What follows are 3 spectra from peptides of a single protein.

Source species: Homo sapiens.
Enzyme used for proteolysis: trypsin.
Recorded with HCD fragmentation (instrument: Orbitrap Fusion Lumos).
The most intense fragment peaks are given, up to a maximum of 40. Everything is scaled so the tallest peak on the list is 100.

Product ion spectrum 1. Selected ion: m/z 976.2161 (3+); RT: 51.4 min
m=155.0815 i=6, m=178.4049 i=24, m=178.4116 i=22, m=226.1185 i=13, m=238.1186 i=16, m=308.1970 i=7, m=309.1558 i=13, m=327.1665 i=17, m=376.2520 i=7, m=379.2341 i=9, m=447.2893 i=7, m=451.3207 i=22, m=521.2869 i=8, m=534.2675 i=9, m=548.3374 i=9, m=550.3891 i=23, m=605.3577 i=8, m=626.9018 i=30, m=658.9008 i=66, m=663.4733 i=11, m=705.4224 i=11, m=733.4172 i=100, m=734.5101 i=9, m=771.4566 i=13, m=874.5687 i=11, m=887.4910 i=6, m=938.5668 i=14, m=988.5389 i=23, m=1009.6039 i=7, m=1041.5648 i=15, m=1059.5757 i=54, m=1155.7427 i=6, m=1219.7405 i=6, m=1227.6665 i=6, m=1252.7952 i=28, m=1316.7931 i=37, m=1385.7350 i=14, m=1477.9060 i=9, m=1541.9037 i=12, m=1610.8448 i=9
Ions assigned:
155.0815  int PG
226.1185  int QP
308.1970  int PPL
327.1665  int PGTA
376.2520  b_1
379.2341  int APPL
447.2893  b_2
451.3207  y_1
548.3374  b_3
550.3891  y_2
605.3577  b_4
626.9018  y_10-CH4SO^2+
658.9008  y_10^2+
663.4733  y_3
705.4224  a_5
733.4172  b_5
734.5101  y_4
771.4566  y_13^2+
874.5687  y_6-CH4SO
887.4910  b_7
938.5668  y_6
988.5389  b_8
1009.6039  y_7
1041.5648  b_9-H2O
1059.5757  b_9
1155.7427  y_9-CH4SO
1219.7405  y_9
1227.6665  b_11
1252.7952  y_10-CH4SO
1316.7931  y_10
1385.7350  b_13
1477.9060  y_13-CH4SO
1541.9037  y_13
1610.8448  b_16
Rank 1: (+304.21)-AATGQPGTAPAGTPGAPPLAGM(+15.99)AIVK(+304.21), 99%

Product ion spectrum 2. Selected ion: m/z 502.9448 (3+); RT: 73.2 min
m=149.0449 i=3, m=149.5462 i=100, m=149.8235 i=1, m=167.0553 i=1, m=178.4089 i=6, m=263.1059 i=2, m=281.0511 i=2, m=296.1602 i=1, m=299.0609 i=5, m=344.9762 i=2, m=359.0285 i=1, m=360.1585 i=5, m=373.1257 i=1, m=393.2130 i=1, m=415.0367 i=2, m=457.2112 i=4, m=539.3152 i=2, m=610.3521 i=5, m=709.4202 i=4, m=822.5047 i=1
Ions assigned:
263.1059  y_2
296.1602  y_3-CH4SO
360.1585  y_3
393.2130  y_4-CH4SO
457.2112  y_4
539.3152  b_2
610.3521  b_3
709.4202  b_4
822.5047  b_5
Rank 1: (+304.21)-FSAVLVEPPPM(+15.99), 95%

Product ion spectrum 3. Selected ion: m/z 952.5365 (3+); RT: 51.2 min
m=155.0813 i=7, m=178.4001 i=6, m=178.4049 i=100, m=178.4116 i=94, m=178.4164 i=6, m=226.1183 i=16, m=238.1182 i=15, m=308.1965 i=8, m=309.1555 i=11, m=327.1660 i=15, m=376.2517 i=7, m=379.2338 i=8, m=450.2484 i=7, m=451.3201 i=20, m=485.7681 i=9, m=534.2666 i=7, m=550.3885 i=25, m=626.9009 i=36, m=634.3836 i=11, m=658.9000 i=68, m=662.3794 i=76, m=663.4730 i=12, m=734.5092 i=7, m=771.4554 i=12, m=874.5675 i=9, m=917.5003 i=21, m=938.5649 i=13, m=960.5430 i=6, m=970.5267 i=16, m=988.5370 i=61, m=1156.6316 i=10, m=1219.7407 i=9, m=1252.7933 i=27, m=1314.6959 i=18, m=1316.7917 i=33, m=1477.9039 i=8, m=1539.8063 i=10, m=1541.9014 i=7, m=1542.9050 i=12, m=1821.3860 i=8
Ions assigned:
155.0813  int PG
226.1183  int QP
308.1965  int PPL
327.1660  int PGTA
376.2517  b_1
379.2338  int APPL
451.3201  y_1
550.3885  y_2
626.9009  y_10-CH4SO^2+
634.3836  a_4
658.9000  y_10^2+
662.3794  b_4
663.4730  y_3
734.5092  y_4
771.4554  y_13^2+
874.5675  y_6-CH4SO
917.5003  b_7
938.5649  y_6
960.5430  a_8
970.5267  b_8-H2O
988.5370  b_8
1156.6316  b_10
1219.7407  y_9
1252.7933  y_10-CH4SO
1314.6959  b_12
1316.7917  y_10
1477.9039  y_13-CH4SO
1539.8063  b_15
1541.9014  y_13
1542.9050  y_13 13C
Rank 1: (+304.21)-ATGQPGTAPAGTPGAPPLAGM(+15.99)AIVK(+304.21), 99%

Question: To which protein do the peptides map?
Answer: Transcription intermediary factor 1-beta (TRIM28, Q13263).

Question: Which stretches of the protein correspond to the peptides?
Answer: AATGQPGTAPAGTPGAPPLAGMAIVK (529-554), ATGQPGTAPAGTPGAPPLAGMAIVK (530-554), FSAVLVEPPPM (805-815).

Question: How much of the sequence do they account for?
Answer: 37 of its 835 residues (4%).